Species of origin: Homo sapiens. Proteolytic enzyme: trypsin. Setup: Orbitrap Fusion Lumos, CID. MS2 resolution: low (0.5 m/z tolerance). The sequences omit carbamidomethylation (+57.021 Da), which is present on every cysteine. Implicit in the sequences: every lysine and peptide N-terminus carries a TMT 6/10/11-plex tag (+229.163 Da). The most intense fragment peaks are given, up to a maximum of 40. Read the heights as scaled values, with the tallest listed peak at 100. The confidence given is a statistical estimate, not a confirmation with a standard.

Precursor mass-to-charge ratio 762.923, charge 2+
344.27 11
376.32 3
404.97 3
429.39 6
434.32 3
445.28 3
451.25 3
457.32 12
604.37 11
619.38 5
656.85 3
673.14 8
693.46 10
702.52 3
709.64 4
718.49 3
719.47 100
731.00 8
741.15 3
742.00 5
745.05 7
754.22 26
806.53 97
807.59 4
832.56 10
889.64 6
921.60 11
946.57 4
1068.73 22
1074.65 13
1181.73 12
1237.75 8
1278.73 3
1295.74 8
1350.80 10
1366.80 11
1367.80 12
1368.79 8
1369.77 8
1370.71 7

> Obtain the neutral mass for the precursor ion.
1523.831 Da, from (m/z − 1.00728) × 2.

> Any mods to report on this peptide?
The answer is no.

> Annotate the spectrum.
451.25 y3 | 693.46 y6 | 806.53 y7 | 921.60 y8 | 1068.73 y9 | 1181.73 y10 | 344.27 b1 | 457.32 b2 | 604.37 b3 | 719.47 b4 | 832.56 b5 | 889.64 b6 | 946.57 b7 | 1074.65 b8 | 1237.75 b9 | 1350.80 b10 | 434.32 y3-NH3 | 619.38 y5-NH3 | 702.52 b4-NH3 | 429.39 a2 | 754.22 precursor-H2O(2+) | 807.59 y7 13C

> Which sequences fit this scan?
NLFDLGGQYLR
Confidence: 99%

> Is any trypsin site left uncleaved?
None were missed.

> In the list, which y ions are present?
y3, y6, y7, y8, y9 and y10.

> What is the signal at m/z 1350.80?
That's b10 at m/z 1350.80, in other words the first 10 residues (NLFDLGGQYL), charge 1+.